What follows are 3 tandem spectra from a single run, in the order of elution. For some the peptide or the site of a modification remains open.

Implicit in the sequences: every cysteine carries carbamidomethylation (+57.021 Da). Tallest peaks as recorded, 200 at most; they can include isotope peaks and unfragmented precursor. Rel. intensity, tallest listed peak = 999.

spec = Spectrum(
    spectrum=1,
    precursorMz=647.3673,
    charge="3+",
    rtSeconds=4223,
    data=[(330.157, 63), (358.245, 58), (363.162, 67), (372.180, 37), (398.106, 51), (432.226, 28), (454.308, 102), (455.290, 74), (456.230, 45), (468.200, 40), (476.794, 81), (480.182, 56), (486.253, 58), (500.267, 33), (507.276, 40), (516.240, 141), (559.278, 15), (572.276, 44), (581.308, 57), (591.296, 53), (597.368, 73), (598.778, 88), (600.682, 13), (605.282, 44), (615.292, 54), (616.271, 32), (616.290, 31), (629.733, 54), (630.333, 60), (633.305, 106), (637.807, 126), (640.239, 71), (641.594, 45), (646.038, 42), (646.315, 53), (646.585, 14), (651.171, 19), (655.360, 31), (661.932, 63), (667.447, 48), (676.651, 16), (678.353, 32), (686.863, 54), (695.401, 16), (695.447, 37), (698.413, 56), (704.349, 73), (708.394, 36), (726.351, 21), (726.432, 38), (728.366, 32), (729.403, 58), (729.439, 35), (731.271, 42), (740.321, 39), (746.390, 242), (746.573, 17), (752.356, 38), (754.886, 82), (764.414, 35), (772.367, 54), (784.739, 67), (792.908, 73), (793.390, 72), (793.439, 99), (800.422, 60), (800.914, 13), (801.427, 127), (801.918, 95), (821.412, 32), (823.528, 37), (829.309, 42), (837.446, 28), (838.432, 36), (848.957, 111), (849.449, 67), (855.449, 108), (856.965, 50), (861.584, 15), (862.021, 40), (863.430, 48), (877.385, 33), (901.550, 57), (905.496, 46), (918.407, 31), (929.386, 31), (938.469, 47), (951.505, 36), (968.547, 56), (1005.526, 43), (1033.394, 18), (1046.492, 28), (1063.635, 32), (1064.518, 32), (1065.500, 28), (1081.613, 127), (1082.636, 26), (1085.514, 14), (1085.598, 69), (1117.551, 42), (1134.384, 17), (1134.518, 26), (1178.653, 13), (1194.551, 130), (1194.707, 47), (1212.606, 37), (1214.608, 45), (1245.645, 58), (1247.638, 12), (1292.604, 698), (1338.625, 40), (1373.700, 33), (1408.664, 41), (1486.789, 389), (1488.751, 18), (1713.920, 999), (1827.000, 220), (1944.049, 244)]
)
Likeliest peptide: IILNLQKEELLN[-17.0265]NFQK 0.25 or IILNLQKEELLNN[-17.0265]FQK 0.25 or IILNLQKEELLNNFQ[-17.0265]K 0.15
Ion assignments (first sequence):
m/z 454.308: b4
m/z 476.794: b8 2+
m/z 486.253: y8-NH3 2+
m/z 500.267: int KEEL
m/z 559.278: y9 2+
m/z 616.271: y5-NH3
m/z 633.305: y5
m/z 667.447: a6
m/z 678.353: y11-H2O 2+
m/z 695.447: b6
m/z 746.390: y6
m/z 823.528: b7
m/z 848.957: y14-NH3 2+
m/z 905.496: y15-NH3 2+
m/z 1081.613: b9
m/z 1117.551: y9
m/z 1194.707: b10
m/z 1245.645: y10
m/z 1373.700: y11
m/z 1486.789: y12
m/z 1713.920: y14
m/z 1827.000: y15

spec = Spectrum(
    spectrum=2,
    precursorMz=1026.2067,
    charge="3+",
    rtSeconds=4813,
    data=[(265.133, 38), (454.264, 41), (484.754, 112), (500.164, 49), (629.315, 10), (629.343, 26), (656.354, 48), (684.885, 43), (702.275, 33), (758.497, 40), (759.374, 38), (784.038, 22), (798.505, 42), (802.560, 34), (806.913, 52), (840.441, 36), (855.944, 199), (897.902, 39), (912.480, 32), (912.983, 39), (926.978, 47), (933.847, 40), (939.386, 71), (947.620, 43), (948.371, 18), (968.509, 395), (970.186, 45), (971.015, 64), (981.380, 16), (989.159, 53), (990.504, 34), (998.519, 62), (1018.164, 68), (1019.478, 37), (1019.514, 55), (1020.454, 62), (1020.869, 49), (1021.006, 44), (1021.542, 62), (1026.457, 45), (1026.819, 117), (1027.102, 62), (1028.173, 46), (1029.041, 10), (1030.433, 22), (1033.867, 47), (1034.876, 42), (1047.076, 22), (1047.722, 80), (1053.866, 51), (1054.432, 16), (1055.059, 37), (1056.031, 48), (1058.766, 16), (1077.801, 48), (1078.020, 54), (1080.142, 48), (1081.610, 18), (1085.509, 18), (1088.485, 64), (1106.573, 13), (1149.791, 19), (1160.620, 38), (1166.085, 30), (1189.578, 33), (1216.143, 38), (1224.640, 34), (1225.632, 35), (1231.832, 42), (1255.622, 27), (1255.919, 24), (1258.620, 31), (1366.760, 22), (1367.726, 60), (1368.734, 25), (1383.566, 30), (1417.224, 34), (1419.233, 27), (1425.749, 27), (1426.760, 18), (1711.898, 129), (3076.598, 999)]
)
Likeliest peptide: IRGTASLN[+0.9840]GTQDPLWVLDGLPLEGNDVPK 0.35 or IRGTASLNGTQ[+0.9840]DPLWVLDGLPLEGNDVPK 0.05
Ion assignments (first sequence):
m/z 484.754: y9 2+
m/z 629.315: y6
m/z 855.944: b16 2+
m/z 912.480: b17 2+
m/z 912.983: b17 2+ 13C
m/z 968.509: y9
m/z 998.519: b19 2+
m/z 1055.059: b20 2+
m/z 1081.610: y10
m/z 1189.578: y22 2+
m/z 1216.143: b23-NH3 2+
m/z 1224.640: b23 2+
m/z 1417.224: b27 2+
m/z 1425.749: b14
m/z 1426.760: b14 13C
m/z 3076.598: parent

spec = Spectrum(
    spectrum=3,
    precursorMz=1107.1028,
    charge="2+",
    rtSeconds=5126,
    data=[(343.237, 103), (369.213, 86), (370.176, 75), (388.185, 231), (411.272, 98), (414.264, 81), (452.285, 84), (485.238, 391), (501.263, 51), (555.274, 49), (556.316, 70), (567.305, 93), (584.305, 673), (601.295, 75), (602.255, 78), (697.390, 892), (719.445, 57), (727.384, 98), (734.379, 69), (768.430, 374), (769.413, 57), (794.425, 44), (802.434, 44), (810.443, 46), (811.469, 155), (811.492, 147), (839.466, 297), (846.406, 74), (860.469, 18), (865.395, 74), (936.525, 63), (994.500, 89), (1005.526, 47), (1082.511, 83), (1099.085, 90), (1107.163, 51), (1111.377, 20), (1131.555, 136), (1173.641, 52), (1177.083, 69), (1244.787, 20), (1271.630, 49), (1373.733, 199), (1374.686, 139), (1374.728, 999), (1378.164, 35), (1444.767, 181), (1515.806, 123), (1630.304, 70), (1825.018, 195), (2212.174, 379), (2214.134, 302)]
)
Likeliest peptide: no confident match

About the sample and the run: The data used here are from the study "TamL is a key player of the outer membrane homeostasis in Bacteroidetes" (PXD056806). Taxon: Flavobacterium johnsoniae. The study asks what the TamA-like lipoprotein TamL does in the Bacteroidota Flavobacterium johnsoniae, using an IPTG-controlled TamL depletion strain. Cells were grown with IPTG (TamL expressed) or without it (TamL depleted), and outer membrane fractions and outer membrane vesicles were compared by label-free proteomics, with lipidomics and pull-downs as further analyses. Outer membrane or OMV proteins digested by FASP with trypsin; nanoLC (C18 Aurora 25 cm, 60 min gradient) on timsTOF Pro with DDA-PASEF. The sample: medium: CYE medium. The digestion used trypsin. Which instrument? timsTOF Pro.